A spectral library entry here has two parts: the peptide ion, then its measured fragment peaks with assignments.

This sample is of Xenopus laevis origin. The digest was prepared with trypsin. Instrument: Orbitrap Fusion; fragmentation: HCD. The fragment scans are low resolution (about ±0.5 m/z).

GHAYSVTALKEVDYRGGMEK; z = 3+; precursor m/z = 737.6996
195.03 (999) b2
129.07 (760) y1-H2O
567.26 (618)
1009.69 (524)
728.39 (510)
725.89 (476)
720.31 (474)
611.15 (438)
840.43 (392) y7
926.53 (383)
892.18 (381) y16 2+
680.69 (323)
679.71 (319)
704.47 (308)
664.65 (306)
656.31 (305) y11 2+
380.96 (300)
843.01 (275)
627.31 (271)
512.13 (270)
973.59 (263) y17 2+
341.19 (255)
240.34 (254)
568.10 (243)
130.15 (237)
591.35 (237)
136.04 (234) Imm-Y
266.11 (228) b3
414.89 (226)
175.10 (225)
147.07 (225) y1
201.17 (222)
1008.96 (221) y18 2+
590.41 (219)
482.35 (218)
1054.41 (218) y9
1114.68 (217)
911.30 (214)
934.09 (212)
823.35 (211) y7-NH3
521.44 (210) y5
944.75 (208)
1311.55 (204) y11
244.16 (196)
429.07 (196) b4
276.12 (195) y2
1427.68 (181)
441.00 (178)
909.62 (177)
231.09 (175)
1055.50 (164) y9 iso1
821.78 (158)
313.05 (157)
352.32 (157)
1015.22 (155)
460.04 (155)
490.15 (149)
1293.55 (149)
1088.67 (147)
844.57 (144)
1183.65 (139) y10
334.73 (136)
1184.45 (136)
330.05 (128)
Certainty: 99%

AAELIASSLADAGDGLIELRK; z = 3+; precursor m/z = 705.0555
808.64 (999) y16 2+
272.15 (725) b3
385.13 (594) b4
143.09 (562) b2
773.04 (531) y15 2+
136.11 (425)
1000.51 (416) y9
809.33 (416)
1187.59 (363)
1186.57 (360) y11
1071.65 (340) y10
865.22 (337) y17 2+
1257.63 (336) y12
1258.69 (280) y12 iso1
545.27 (269) y4
658.43 (260) y5
1001.57 (259) y9 iso1
729.55 (251) y14 2+
1072.56 (239) y10 iso1
773.91 (236)
828.47 (235) y7
921.84 (230) y18 2+
629.51 (224) y12 2+
357.20 (215) a4
341.20 (211)
314.17 (209)
201.14 (207)
829.47 (200)
866.13 (191)
129.13 (184)
227.24 (183)
228.04 (181)
244.13 (168) a3
173.04 (165)
147.08 (161) y1
943.56 (157) y8
199.12 (155)
498.31 (155) b5
686.44 (152)
594.10 (150) y11 2+
338.29 (147)
681.20 (140)
356.30 (140)
536.33 (136) y10 2+
685.68 (134)
799.64 (132)
659.47 (130) y5 iso1
1259.71 (128)
416.27 (119) y3
215.21 (112)
1073.57 (112)
440.14 (110)
1371.70 (108)
987.04 (101)
430.05 (98)
417.29 (96)
589.22 (95)
453.38 (95)
909.61 (94)
944.51 (93) y8 iso1
916.59 (92)
546.18 (91) y4 iso1
543.26 (90)
1074.55 (79)
Certainty: 99%

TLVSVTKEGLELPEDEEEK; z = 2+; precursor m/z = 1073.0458
875.40 (999) y7
129.07 (497) y1-H2O
858.41 (491) b8
1064.35 (470) precursor-H2O 2+
988.43 (451) y8
215.04 (449) b2
187.22 (444) a2
1287.61 (432) y11
383.25 (412) b4-H2O
876.30 (320) y7 iso1
1416.49 (317) y12
1288.68 (315) y11 iso1
1646.77 (272)
989.39 (264) y8 iso1
1270.93 (246)
729.22 (229) b7
1417.30 (228) y12 iso1
482.24 (227) b5-H2O
534.29 (217) y4
258.07 (215) y2-H2O
314.24 (206) b3
1077.71 (201)
823.76 (193)
600.30 (186)
908.08 (184)
401.30 (173) b4
771.37 (173)
276.12 (168) y2
670.28 (166)
1271.77 (166)
772.41 (158)
1267.50 (158)
1118.58 (156)
1645.77 (156) y14
1117.55 (153) y9
966.15 (150) y17 2+
1252.89 (148)
649.25 (147) y5
823.15 (146)
916.51 (140) y16 2+
1363.40 (139)
864.16 (138)
1545.67 (138)
1399.87 (138)
1402.71 (136)
1051.20 (132)
1157.70 (132) b11
1000.55 (132)
946.46 (126)
601.33 (126)
529.22 (125)
323.14 (123)
571.40 (122)
1398.66 (121) y12-H2O
653.39 (121)
1324.35 (120)
227.10 (116)
1551.29 (113)
1427.78 (113)
288.15 (111)
471.24 (109)
1369.01 (109)
1544.67 (108) y13
1485.56 (108)
Certainty: 99%